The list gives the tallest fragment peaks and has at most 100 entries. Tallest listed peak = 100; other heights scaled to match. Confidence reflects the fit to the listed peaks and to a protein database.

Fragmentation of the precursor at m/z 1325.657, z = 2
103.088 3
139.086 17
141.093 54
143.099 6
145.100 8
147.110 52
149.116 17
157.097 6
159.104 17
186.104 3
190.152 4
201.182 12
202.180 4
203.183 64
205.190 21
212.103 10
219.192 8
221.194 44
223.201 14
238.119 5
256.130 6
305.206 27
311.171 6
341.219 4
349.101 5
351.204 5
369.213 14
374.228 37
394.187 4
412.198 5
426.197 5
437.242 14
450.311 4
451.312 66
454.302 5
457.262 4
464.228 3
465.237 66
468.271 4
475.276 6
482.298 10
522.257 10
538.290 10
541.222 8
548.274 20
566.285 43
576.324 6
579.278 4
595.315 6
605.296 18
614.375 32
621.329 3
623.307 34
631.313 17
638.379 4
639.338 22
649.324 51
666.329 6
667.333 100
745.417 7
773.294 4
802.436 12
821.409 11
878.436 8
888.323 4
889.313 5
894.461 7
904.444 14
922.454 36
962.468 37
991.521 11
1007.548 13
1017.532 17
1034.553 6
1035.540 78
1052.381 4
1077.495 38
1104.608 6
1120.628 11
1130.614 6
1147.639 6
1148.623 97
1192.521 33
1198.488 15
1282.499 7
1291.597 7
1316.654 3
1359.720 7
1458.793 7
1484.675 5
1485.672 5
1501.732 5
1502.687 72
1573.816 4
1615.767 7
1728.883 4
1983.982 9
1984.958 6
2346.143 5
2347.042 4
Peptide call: (+304.21)-C(+57.02)TTPGTLIPNVN(+0.98)DC(+57.02)GMYK(+304.21)
Assignment confidence: 99%
Modified residues: an iTRAQ 8-plex tag on the N-terminus, carbamidomethylation on C1, deamidation on N12, carbamidomethylation on C14 and an iTRAQ 8-plex tag on K18; Molecular formula: C99[13C]14H184N28[15N]2O36S3; Share of listed intensity explained: 61%; Bond coverage: 15 of 17; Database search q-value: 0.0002; Observed mass: 2649.299 Da; Residues whose order the peaks leave open: P4-G5, P9-N10
Peak identities:
ion	m/z
y(1)	451.312
y(2)	614.375
y(3)	745.417
y(4)	802.436
y(5)	962.468
y(6)	1077.495
y(7)	1192.521
y(8)	1291.597
y(10)	1502.687
y(11)	1615.767
y(15)	1983.982
b(1)	465.237
b(2)	566.285
b(3)	667.333
b(5)	821.409
b(6)	922.454
b(7)	1035.540
b(8)	1148.623
b(10)	1359.720
b(11)	1458.793
b(12)	1573.816
y(10)-H2O	1484.675
y(10)-NH3	1485.672
b(2)-H2O	548.274
b(3)-H2O	649.324
b(6)-H2O	904.444
b(7)-H2O	1017.532
b(8)-H2O	1130.614
a(1)	437.242
a(2)	538.290
a(3)	639.338
a(6)	894.461
a(7)	1007.548
a(8)	1120.628
precursor-H2O 2+	1316.654
int(PN)	212.103
int(TPG-H2O)	238.119
int(TPG)	256.130
int(PNV)	311.171
int(C(+57.02)GM)	349.101
int(PGTL)	369.213
int(PNVN(+0.98))	426.197
int(PGTLI)	482.298
int(PNVN(+0.98)D)	541.222

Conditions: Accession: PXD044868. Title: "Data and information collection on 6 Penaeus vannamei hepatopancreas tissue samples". Sample organism: Penaeus vannamei. Sample details: material: hepatopancreas; treatment: white spot syndrome virus infection; time: 12 h post infection. The digest was prepared with trypsin. Mass spectrometer used: Q Exactive HF.